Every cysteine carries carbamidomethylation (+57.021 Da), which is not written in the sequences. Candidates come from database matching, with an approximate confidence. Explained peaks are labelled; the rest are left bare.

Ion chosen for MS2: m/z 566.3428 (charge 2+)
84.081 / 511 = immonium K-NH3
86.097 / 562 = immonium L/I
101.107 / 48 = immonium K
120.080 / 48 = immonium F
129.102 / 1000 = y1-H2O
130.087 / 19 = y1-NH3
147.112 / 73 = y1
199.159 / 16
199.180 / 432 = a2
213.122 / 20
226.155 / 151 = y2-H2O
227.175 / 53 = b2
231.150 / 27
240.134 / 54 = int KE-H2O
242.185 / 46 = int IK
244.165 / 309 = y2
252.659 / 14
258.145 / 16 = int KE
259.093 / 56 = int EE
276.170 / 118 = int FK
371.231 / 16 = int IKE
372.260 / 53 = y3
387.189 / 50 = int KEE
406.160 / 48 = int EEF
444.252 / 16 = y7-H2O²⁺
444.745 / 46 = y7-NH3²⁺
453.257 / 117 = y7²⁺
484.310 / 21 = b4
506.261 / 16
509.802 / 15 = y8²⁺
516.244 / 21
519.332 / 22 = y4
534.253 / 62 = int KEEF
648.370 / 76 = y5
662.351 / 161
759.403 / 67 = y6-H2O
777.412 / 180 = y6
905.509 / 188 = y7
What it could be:
1. LIKEEFKPK	0.99
Modifications: none
Formula: C54H90N12O14
Calculated monoisotopic mass: 1130.6699 Da
Bonds covered: 8 of 8
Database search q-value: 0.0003
From protein: Methylmalonyl-CoA mutase (HYPDE_36393, N0BFS3)
Protein positions: 305-313
Neutral mass: 1130.671 Da
Order taken from the database: none

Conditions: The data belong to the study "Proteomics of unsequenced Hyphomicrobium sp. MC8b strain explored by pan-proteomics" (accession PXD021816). The sample was prepared from Hyphomicrobium sp. MC8b. Sample conditions: strain: MC8b; material: cells; medium: mineral minimal medium; time: exponential phase; genome: PRJEB40967. Protein digestion was performed with trypsin. Instrument = Q Exactive HF.